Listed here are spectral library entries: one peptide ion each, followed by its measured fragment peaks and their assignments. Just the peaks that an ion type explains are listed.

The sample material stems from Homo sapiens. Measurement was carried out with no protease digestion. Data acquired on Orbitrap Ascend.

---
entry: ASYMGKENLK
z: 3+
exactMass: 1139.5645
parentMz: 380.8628
peakList:
- [129.10, 24, "y1-H2O"]
- [131.08, 9, "a2"]
- [136.08, 47, "Y immonium"]
- [147.11, 10, "y1"]
- [186.12, 8, "int GK"]
- [223.11, 77, "int SY-CO"]
- [244.09, 3, "int EN"]
- [251.10, 9, "int SY"]
- [304.13, 2, "b3-H2O"]
- [322.14, 5, "b3"]
- [344.70, 8, "y6 2+"]
- [357.18, 3, "int ENL"]
- [357.21, 2, "y3-NH3"]
- [374.24, 8, "y3"]
- [446.21, 3, "int MGKE"]
- [485.27, 6, "y4-H2O"]
- [503.28, 15, "y4"]
- [631.38, 5, "y5"]
- [670.39, 5, "y6-H2O"]
- [671.38, 3, "y6-NH3"]
- [688.40, 85, "y6"]
- [801.43, 5, "y7-H2O"]
- [819.44, 100, "y7"]
- [982.51, 21, "y8"]
- [1069.53, 31, "y9"]
Certainty: 0.99

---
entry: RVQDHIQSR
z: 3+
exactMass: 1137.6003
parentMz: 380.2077
peakList:
- [110.07, 42, "H immonium"]
- [158.09, 3, "y1-NH3"]
- [175.12, 9, "y1"]
- [242.15, 3, "int IQ"]
- [244.14, 3, "y2-H2O"]
- [256.18, 5, "b2"]
- [262.15, 9, "y2"]
- [310.15, 3, "b5-NH3 2+"]
- [367.21, 2, "b3-NH3"]
- [372.20, 6, "y3-H2O"]
- [373.18, 8, "y3-NH3"]
- [374.54, 4, "prec-NH3 3+"]
- [384.24, 5, "b3"]
- [390.21, 57, "y3"]
- [439.23, 2, "b7 2+"]
- [482.24, 6, "b4-NH3"]
- [499.26, 56, "b4"]
- [503.29, 49, "y4"]
- [608.33, 53, "a5"]
- [618.31, 7, "b5-H2O"]
- [619.30, 3, "b5-NH3"]
- [636.32, 65, "b5"]
- [640.36, 17, "y5"]
- [755.38, 3, "y6"]
- [1138.61, 100, "prec"]
Certainty: 0.99

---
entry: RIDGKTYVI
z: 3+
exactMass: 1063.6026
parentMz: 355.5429
peakList:
- [132.10, 60, "y1"]
- [136.08, 100, "Y immonium"]
- [270.19, 12, "b2"]
- [336.20, 12, "b6 2+"]
- [385.22, 82, "b3"]
- [417.73, 22, "b7 2+"]
- [442.24, 21, "b4"]
- [553.31, 13, "b5-NH3"]
- [570.34, 96, "b5"]
- [643.39, 11, "a6"]
- [653.37, 66, "b6-H2O"]
- [671.38, 10, "b6"]
Certainty: 0.99

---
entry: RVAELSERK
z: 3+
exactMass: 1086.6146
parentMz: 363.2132
peakList:
- [129.10, 100, "y1-H2O"]
- [130.09, 26, "y1-NH3"]
- [147.11, 13, "y1"]
- [228.18, 26, "a2"]
- [239.15, 16, "b2-NH3"]
- [256.18, 68, "b2"]
- [260.15, 6, "y4 2+"]
- [299.22, 9, "a3"]
- [303.21, 8, "y2"]
- [316.69, 6, "y5 2+"]
- [327.21, 44, "b3"]
- [428.26, 23, "a4"]
- [432.26, 12, "y3"]
- [456.26, 93, "b4"]
- [501.28, 8, "y4-H2O"]
- [519.29, 78, "y4"]
- [569.34, 6, "b5"]
- [632.38, 15, "y5"]
Certainty: 0.99

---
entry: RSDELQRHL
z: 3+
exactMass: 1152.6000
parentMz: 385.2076
peakList:
- [110.07, 45, "H immonium"]
- [132.10, 10, "y1"]
- [269.16, 12, "y2"]
- [333.71, 6, "y5 2+"]
- [342.14, 8, "b3-NH3"]
- [359.17, 86, "b3"]
- [389.22, 6, "y6-H2O 2+"]
- [425.26, 21, "y3"]
- [460.22, 20, "a4"]
- [488.21, 100, "b4"]
- [503.25, 8, "b8-NH3 2+"]
- [536.29, 20, "y4-NH3"]
- [553.32, 62, "y4"]
- [601.30, 22, "b5"]
- [666.41, 11, "y5"]
- [729.35, 11, "b6"]
- [857.46, 20, "a7"]
- [885.45, 98, "b7"]
- [994.52, 75, "a8"]
- [1022.51, 50, "b8"]
- [1153.60, 89, "prec"]
Certainty: 0.99